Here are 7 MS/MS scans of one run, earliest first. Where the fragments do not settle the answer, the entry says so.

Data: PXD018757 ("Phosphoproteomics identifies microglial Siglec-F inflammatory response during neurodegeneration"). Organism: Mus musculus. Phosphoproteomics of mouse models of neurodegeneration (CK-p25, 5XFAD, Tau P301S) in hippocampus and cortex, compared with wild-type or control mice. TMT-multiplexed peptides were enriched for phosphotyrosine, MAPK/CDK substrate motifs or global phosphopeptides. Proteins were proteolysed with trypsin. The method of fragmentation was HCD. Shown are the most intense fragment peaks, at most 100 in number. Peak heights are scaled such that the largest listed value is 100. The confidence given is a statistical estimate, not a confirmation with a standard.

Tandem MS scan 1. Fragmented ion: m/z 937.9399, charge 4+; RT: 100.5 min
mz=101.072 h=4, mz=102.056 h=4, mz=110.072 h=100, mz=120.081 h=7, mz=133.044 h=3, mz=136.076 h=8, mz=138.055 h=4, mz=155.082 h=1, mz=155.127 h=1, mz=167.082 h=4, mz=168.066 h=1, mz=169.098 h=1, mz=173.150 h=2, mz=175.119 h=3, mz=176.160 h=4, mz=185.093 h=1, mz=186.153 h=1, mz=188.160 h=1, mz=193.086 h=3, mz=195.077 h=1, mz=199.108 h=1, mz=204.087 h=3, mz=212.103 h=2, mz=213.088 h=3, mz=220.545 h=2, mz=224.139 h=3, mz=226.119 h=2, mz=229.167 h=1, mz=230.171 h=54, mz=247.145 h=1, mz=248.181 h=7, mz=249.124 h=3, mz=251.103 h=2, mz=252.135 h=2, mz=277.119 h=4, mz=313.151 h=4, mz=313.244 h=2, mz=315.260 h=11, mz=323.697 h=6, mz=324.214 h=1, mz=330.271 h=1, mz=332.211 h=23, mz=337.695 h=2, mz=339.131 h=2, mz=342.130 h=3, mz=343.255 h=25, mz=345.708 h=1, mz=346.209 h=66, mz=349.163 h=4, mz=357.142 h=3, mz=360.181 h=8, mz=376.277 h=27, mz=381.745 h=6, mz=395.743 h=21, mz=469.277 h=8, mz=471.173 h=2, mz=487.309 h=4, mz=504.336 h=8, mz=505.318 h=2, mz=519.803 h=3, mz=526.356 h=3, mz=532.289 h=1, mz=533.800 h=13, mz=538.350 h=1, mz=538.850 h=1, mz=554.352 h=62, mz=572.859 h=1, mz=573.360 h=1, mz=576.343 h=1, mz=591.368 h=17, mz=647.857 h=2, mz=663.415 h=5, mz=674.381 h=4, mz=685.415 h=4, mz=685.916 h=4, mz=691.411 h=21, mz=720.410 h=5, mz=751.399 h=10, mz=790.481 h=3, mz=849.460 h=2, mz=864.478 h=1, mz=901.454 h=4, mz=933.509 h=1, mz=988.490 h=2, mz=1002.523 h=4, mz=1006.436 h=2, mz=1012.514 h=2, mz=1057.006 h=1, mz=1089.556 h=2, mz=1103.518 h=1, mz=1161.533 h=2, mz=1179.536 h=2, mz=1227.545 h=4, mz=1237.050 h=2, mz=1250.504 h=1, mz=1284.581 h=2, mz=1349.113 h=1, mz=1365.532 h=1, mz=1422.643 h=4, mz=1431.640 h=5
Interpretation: (+229.16)-IPNHVFEIDEDC(+57.02)EK(+229.16)DEDSSS(+79.97)LC(+57.02)SQK(+229.16)
Posterior probability: 0.55
Could also be: (+229.16)-IPNHVFEIDEDC(+57.02)EK(+229.16)DEDS(+79.97)SSLC(+57.02)SQK(+229.16), probability 0.20; (+229.16)-IPNHVFEIDEDC(+57.02)EK(+229.16)DEDSS(+79.97)SLC(+57.02)SQK(+229.16), probability 0.20
Too few site-determining ions to place the modification firmly.
Protein's organism: Mus musculus
Marked peaks, taking the likeliest candidate:
101.072  Imm-Q
102.056  Imm-E
110.072  Imm-H
120.081  Imm-F
133.044  Imm-C(cam)
212.103  int. PN
230.171  cleaved tag
247.145  int. VF
249.124  int. FE-CO
277.119  int. FE
315.260  a1
337.695  b4-NH3(2+)
343.255  b1
346.209  b4(2+)
349.163  int. PNH
376.277  y1
395.743  b5(2+)
469.277  b6(2+)
487.309  y2-NH3
504.336  y2
526.356  a3
533.800  b7(2+)
554.352  b3
573.360  y3-H2O
591.368  y3
647.857  b9(2+)
663.415  a4
674.381  b4-NH3
691.411  b4
751.399  y4
790.481  b5
864.478  y5
933.509  y6-H3PO4
1057.006  y14-H3PO4(2+)

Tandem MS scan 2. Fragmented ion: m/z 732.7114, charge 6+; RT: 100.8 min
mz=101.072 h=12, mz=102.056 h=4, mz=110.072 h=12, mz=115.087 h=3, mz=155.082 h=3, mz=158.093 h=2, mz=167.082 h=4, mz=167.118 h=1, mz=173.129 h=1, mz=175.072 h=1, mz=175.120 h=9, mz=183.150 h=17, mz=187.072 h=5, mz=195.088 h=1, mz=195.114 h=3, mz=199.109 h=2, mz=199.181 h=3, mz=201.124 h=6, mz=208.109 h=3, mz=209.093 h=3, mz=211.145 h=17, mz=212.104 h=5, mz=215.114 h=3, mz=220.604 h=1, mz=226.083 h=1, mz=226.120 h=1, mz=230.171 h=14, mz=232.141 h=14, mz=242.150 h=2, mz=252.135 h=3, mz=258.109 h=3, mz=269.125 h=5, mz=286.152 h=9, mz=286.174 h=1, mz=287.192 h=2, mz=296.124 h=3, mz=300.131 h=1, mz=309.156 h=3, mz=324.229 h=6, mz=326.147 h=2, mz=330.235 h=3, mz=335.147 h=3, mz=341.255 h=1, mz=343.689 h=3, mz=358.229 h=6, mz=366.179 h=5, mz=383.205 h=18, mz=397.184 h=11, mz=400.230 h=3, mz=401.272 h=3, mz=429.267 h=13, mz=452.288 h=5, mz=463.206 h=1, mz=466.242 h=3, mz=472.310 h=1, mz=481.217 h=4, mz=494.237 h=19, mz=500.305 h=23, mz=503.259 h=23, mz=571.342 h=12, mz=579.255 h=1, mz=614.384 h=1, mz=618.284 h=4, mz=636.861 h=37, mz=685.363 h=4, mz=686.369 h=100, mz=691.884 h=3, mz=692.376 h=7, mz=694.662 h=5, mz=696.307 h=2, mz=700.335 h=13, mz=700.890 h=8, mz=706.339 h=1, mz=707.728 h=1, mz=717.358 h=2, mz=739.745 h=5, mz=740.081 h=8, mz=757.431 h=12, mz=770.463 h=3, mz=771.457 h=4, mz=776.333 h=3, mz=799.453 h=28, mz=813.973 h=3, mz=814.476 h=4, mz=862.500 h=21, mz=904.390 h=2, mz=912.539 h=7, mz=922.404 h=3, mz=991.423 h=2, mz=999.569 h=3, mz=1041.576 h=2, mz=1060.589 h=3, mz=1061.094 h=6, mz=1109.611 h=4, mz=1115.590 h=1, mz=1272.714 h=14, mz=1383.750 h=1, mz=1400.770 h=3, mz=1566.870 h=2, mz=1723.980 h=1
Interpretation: (+229.16)-GAAAADLLSSS(+79.97)PESQHGGTQPPGGGQPLLQPTK(+229.16)VDAAEGR
Posterior probability: 0.60
Could also be: (+229.16)-GAAAADLLSS(+79.97)SPESQHGGTQPPGGGQPLLQPTK(+229.16)VDAAEGR, probability 0.15; (+229.16)-GAAAADLLSSSPES(+79.97)QHGGTQPPGGGQPLLQPTK(+229.16)VDAAEGR, probability 0.10; (+229.16)-GAAAADLLSSSPESQHGGT(+79.97)QPPGGGQPLLQPTK(+229.16)VDAAEGR, probability 0.10
Too few site-determining ions to place the modification firmly.
Protein's organism: Mus musculus
Marked peaks, taking the likeliest candidate:
101.072  Imm-Q
102.056  Imm-E
110.072  Imm-H
155.082  int. PG
158.093  y1-NH3
167.118  int. PP-CO
173.129  int. LS-CO
175.072  int. SS
175.120  y1
183.150  int. PL-CO
187.072  int. AD
195.088  int. HG
195.114  int. PP
199.109  int. PT
201.124  int. LS
211.145  int. PL
212.104  int. PGG
215.114  y2-NH3
226.120  int. QP
230.171  cleaved tag
232.141  y2
242.150  int. LQ
252.135  y5(2+)
258.109  int. AAD
269.125  int. PGGG
287.192  b1
300.131  int. GGGQ
309.156  int. PPGG
324.229  int. PLL
330.235  a2
358.229  b2
366.179  int. PPGGG
397.184  int. PGGGQ
401.272  a3
429.267  b3
452.288  int. QPLL
472.310  a4
494.237  int. PPGGGQ
500.305  b4
503.259  y5
571.342  b5
579.255  int. PESQH
618.284  y6
636.861  y10(2+)
686.369  b6
691.884  y11-H2O(2+)
692.376  y11-NH3(2+)
700.890  y11(2+)
717.358  y7
739.745  y20(3+)
740.081  y20(3+) iso1
757.431  y12(2+)
770.463  int. PTK(+229.16)VD
771.457  a7
799.453  b7
813.973  y13(2+)
814.476  y13(2+) iso1
862.500  y14(2+)
912.539  b8
999.569  b9
1060.589  y19(2+)
1061.094  y19(2+) iso1
1272.714  y10
1383.750  y11-NH3
1400.770  y11
1723.980  y14

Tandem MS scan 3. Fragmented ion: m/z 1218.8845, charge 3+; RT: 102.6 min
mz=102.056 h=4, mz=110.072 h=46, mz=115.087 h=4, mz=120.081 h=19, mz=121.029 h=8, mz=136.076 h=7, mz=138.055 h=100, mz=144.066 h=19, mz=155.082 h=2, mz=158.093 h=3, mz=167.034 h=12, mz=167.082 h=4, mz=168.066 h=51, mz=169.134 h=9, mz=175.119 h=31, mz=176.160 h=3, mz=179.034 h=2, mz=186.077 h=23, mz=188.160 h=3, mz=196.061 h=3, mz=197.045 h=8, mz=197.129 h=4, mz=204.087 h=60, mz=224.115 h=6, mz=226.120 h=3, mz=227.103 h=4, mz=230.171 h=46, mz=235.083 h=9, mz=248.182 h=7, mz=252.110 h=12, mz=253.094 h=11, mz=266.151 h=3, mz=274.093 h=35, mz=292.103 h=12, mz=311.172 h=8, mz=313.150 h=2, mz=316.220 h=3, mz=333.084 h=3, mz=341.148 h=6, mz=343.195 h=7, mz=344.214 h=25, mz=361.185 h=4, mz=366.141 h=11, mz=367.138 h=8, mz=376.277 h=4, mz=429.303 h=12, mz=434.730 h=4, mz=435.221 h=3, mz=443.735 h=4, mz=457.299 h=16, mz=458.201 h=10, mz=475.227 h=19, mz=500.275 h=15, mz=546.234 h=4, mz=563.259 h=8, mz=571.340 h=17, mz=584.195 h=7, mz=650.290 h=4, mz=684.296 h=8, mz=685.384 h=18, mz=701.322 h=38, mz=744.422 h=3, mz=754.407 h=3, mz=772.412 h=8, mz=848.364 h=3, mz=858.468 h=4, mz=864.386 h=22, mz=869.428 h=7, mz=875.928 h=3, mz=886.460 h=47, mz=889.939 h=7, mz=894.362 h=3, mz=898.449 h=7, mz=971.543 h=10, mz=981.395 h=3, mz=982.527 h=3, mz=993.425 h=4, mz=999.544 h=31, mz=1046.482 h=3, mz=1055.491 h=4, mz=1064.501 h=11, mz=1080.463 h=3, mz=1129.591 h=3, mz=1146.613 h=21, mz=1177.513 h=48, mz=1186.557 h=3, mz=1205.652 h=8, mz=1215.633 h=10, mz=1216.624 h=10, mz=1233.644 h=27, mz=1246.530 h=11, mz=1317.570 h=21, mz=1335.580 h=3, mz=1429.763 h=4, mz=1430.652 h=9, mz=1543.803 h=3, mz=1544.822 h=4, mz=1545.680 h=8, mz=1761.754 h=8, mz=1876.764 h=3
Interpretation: (+229.16)-NLNNSNLFSPVNHDSEDLAS(+79.97)PSEYPENGER
Posterior probability: 0.99
Cleavages seen: 20 of 29 | Protein's organism: Mus musculus
Marked peaks:
102.056  Imm-E
110.072  Imm-H
120.081  Imm-F
136.076  Imm-Y
158.093  y1-NH3
169.134  int. PV-CO
175.119  y1
197.129  int. PV
224.115  int. NH-CO
227.103  int. PE
230.171  cleaved tag
252.110  int. NH
253.094  int. HD
311.172  int. PVN
316.220  a1
341.148  int. PEN
344.214  b1
361.185  y3
367.138  int. NHD
429.303  a2
457.299  b2
458.201  y4-NH3
475.227  y4
563.259  int. PVNHD
571.340  b3
650.290  int. PVNHDS
684.296  y6-NH3
685.384  b4
701.322  y6
744.422  a5
754.407  b5-H2O
772.412  b5
858.468  a6
864.386  y7
869.428  b6-NH3
886.460  b6
889.939  b14-NH3(2+)
898.449  b14(2+)
971.543  a7
993.425  y8
999.544  b7
1055.491  b17-NH3(2+)
1080.463  y9
1129.591  b8-NH3
1146.613  b8
1177.513  y10
1205.652  a9
1215.633  b9-H2O
1216.624  b9-NH3
1233.644  b9
1246.530  y11-H3PO4
1317.570  y12-H3PO4
1429.763  b11
1430.652  y13-H3PO4
1543.803  b12
1545.680  y14-H3PO4
1761.754  y16-H3PO4

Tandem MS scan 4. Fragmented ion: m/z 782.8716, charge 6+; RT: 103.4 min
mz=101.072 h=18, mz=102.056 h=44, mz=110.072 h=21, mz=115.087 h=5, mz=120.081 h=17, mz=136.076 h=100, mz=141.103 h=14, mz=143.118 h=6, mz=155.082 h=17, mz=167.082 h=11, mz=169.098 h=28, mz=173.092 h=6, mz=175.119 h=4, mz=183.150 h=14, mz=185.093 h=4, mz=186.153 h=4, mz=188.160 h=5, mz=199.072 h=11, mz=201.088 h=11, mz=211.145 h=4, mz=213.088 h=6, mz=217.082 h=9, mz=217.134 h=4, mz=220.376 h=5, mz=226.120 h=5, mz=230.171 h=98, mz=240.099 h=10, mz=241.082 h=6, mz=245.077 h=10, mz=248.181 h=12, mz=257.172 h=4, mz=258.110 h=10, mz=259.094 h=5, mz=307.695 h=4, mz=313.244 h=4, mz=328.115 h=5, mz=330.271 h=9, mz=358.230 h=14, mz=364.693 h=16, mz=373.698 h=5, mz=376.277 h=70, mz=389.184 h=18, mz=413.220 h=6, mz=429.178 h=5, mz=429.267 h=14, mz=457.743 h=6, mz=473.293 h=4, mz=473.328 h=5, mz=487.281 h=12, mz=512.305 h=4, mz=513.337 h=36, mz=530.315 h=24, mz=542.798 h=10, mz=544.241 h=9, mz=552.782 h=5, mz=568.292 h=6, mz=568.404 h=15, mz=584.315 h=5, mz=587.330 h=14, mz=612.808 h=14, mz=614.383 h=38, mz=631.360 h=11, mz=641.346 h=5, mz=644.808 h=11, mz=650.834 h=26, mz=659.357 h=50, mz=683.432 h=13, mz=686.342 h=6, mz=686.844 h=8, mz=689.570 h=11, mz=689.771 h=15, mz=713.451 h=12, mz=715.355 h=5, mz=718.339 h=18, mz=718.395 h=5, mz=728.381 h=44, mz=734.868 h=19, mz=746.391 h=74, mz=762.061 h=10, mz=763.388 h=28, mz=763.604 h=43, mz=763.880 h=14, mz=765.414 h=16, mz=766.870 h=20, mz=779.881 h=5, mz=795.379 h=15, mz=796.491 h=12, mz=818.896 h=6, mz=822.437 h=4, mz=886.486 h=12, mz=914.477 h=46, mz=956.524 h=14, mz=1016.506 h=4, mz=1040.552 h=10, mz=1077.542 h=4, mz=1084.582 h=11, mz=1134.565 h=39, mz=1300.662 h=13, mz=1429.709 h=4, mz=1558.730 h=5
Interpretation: (+229.16)-QATESPAYGIPLK(+229.16)DGSEQTDEEAEGPFS(+79.97)DDEM(+15.99)VTHK(+229.16)
Posterior probability: 0.90
Cleavages seen: 14 of 35 | Protein's organism: Mus musculus
Marked peaks:
101.072  Imm-Q
102.056  Imm-E
110.072  Imm-H
120.081  Imm-F
136.076  Imm-Y
141.103  int. PA-CO
155.082  int. GP
167.082  int. SP-H2O
169.098  int. PA
173.092  int. AT
183.150  int. IP-CO
185.093  int. SP
199.072  int. ES-H2O
201.088  int. EA
211.145  int. IP
217.082  int. ES
230.171  cleaved tag
240.099  int. EQ-H2O
241.082  int. EE-H2O
245.077  int. DE
257.172  y2(2+)
258.110  int. EQ
259.094  int. EE
307.695  y3(2+)
358.230  b1
376.277  y1
389.184  int. PAYG
429.267  b2
473.293  int. K(+229.16)D
512.305  b3-H2O
513.337  y2
530.315  b3
544.241  y11(3+)
552.782  y7(2+)
568.404  int. PLK(+229.16)
614.383  y3
631.360  a4
641.346  b4-H2O
644.808  y9-H3PO4(2+)
659.357  b4
683.432  int. PLK(+229.16)D
713.451  y4
718.339  y10-H3PO4(2+)
718.395  a5
728.381  b5-H2O
746.391  b5
766.870  y11-H3PO4(2+)
795.379  y12-H3PO4(2+)
796.491  y5-CH4SO
886.486  a7
914.477  b7
1040.552  y7-CH4SO
1077.542  b8
1134.565  b9
1429.709  b23-H2O(2+)

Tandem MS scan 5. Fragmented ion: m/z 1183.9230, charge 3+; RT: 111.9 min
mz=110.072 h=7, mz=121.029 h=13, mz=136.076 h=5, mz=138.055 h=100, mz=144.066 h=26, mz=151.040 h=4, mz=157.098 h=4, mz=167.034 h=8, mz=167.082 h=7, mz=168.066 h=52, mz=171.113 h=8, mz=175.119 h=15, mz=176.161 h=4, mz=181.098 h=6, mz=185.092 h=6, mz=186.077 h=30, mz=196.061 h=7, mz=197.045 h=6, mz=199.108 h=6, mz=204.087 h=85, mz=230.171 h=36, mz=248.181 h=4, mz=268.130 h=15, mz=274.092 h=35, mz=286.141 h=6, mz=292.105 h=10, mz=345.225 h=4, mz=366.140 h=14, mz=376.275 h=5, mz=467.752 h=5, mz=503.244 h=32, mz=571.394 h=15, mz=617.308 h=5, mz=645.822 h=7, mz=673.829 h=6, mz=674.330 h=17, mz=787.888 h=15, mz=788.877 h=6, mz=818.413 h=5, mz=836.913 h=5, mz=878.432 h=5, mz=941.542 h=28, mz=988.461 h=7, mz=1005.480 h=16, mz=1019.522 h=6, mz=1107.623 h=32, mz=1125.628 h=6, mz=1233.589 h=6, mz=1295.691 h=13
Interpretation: (+229.16)-RDTSSNDINGGVEPTPSTVST(+79.97)PSPSADLLGLR
Posterior probability: 0.35
Could also be: (+229.16)-RDTSSNDINGGVEPTPSTVSTPS(+79.97)PSADLLGLR, probability 0.35; (+229.16)-RDTSSNDINGGVEPTPSTVS(+79.97)TPSPSADLLGLR, probability 0.15
Too few site-determining ions to place the modification firmly.
Marked peaks, taking the likeliest candidate:
175.119  y1
230.171  cleaved tag
268.130  int. GVE-H2O
286.141  int. GVE
345.225  y3
503.244  b7(2+)
571.394  y5
673.829  b11(2+)
787.888  b13(2+)
941.542  y9
988.461  b7-NH3
1005.480  b7
1107.623  y11-H2O
1125.628  y11
1295.691  y13-H3PO4

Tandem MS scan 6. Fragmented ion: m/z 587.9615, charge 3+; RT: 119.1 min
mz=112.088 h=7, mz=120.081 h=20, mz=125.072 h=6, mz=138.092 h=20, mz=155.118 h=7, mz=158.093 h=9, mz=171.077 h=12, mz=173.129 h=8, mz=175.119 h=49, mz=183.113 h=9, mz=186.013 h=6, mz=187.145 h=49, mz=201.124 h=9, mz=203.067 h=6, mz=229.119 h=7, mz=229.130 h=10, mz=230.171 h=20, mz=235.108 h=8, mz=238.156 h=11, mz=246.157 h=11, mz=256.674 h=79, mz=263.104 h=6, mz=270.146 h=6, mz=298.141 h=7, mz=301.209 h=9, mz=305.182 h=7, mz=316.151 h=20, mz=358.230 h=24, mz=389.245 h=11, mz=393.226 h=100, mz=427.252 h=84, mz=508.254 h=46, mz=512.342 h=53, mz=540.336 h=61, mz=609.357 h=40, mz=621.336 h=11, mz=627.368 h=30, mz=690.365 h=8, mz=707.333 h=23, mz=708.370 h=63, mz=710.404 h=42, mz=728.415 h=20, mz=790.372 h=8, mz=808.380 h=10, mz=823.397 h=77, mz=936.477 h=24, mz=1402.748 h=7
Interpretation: (+229.16)-AGS(+79.97)ISTLDSLDFAR
Posterior probability: 0.99
Cleavages seen: 10 of 13 | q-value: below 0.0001 | Protein's organism: Mus musculus
Marked peaks:
112.088  Imm-R-NH3
120.081  Imm-F
158.093  y1-NH3
173.129  int. IS-CO
175.119  y1
183.113  int. IS-H2O
201.124  int. IS
203.067  int. DS
229.119  int. LD
229.130  y2-NH3
230.171  cleaved tag
235.108  int. DF-CO
246.157  y2
263.104  int. DF
298.141  int. LDS-H2O
301.209  b1
316.151  int. LDS
358.230  b2
393.226  y3
427.252  b3-H3PO4
508.254  y4
540.336  b4-H3PO4
621.336  y5
627.368  b5-H3PO4
690.365  y6-H2O
707.333  b5-H2O
708.370  y6
728.415  b6-H3PO4
808.380  b6-H2O
823.397  y7
936.477  y8

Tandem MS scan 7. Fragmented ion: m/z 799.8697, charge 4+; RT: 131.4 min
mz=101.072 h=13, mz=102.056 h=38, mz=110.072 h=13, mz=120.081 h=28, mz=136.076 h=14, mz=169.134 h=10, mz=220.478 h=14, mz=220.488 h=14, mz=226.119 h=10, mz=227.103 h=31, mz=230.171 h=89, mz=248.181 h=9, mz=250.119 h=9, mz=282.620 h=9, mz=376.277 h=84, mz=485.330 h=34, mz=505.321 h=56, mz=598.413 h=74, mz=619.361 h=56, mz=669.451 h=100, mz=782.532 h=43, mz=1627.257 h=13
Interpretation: (+229.16)-LAALALAS(+79.97)SENSST(+79.97)PEEC(+57.02)EEVNEK(+229.16)
Posterior probability: 0.20
Could also be: (+229.16)-LAALALASS(+79.97)ENSST(+79.97)PEEC(+57.02)EEVNEK(+229.16), probability 0.10; (+229.16)-LAALALASSENS(+79.97)ST(+79.97)PEEC(+57.02)EEVNEK(+229.16), probability 0.10; (+229.16)-LAALALASSENSS(+79.97)T(+79.97)PEEC(+57.02)EEVNEK(+229.16), probability 0.10
Too few site-determining ions to place the modification firmly.
Marked peaks, taking the likeliest candidate:
102.056  Imm-E
227.103  int. PE
230.171  cleaved tag
376.277  y1
485.330  b3
505.321  y2
598.413  b4
619.361  y3
669.451  b5
782.532  b6